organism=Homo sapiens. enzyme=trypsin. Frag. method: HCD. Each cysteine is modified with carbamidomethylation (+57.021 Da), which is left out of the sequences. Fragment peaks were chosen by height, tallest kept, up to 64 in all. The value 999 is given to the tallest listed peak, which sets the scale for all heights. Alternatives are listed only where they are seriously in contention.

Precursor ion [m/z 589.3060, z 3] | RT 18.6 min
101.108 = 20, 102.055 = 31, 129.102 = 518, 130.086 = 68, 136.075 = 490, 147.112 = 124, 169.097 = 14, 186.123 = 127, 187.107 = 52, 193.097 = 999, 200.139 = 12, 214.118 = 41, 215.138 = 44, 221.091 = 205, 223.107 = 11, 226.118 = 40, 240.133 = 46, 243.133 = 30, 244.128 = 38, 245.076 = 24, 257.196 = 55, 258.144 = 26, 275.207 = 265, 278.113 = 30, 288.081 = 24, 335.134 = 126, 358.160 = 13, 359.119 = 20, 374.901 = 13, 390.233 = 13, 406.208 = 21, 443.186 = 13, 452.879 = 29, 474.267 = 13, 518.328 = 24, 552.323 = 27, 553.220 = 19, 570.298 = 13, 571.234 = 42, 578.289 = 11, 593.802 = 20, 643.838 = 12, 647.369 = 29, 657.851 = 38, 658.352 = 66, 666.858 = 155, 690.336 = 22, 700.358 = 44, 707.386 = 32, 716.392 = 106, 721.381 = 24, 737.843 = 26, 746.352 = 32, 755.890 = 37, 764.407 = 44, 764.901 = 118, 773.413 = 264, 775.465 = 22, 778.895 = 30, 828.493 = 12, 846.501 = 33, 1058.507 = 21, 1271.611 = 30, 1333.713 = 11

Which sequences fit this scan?
GYNVNDEKAKEKDKK [0.99]

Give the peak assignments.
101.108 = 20 [K immonium], 102.055 = 31 [E immonium], 129.102 = 518 [y1-H2O+], 130.086 = 68 [y1-NH3+], 136.075 = 490 [Y immonium], 147.112 = 124 [y1+], 169.097 = 14 [unassigned], 186.123 = 127 [internal NV-CO], 187.107 = 52 [y3-NH3++], 193.097 = 999 [a2+], 200.139 = 12 [internal KA], 214.118 = 41 [internal NV], 215.138 = 44 [unassigned], 221.091 = 205 [b2+], 223.107 = 11 [unassigned], 226.118 = 40 [unassigned], 240.133 = 46 [internal EK-H2O], 243.133 = 30 [unassigned], 244.128 = 38 [internal KD], 245.076 = 24 [internal DE], 257.196 = 55 [y2-H2O+], 258.144 = 26 [internal EK], 275.207 = 265 [y2+], 278.113 = 30 [internal YN], 288.081 = 24 [unassigned], 335.134 = 126 [b3+], 358.160 = 13 [unassigned], 359.119 = 20 [internal NDE], 374.901 = 13 [unassigned], 390.233 = 13 [y3+], 406.208 = 21 [unassigned], 443.186 = 13 [internal NVND], 452.879 = 29 [unassigned], 474.267 = 13 [unassigned], 518.328 = 24 [y4+], 552.323 = 27 [y9++], 553.220 = 19 [unassigned], 570.298 = 13 [y14+++], 571.234 = 42 [unassigned], 578.289 = 11 [unassigned], 593.802 = 20 [unassigned], 643.838 = 12 [unassigned], 647.369 = 29 [y5+], 657.851 = 38 [y11-H2O++], 658.352 = 66 [unassigned], 666.858 = 155 [y11++], 690.336 = 22 [unassigned], 700.358 = 44 [unassigned], 707.386 = 32 [y12-H2O++], 716.392 = 106 [y12++], 721.381 = 24 [unassigned], 737.843 = 26 [b13-NH3++], 746.352 = 32 [b13++], 755.890 = 37 [unassigned], 764.407 = 44 [y13-H2O++], 764.901 = 118 [y13-NH3++], 773.413 = 264 [y13++], 775.465 = 22 [y6+], 778.895 = 30 [unassigned], 828.493 = 12 [y7-H2O+], 846.501 = 33 [y7+], 1058.507 = 21 [unassigned], 1271.611 = 30 [unassigned], 1333.713 = 11 [unassigned]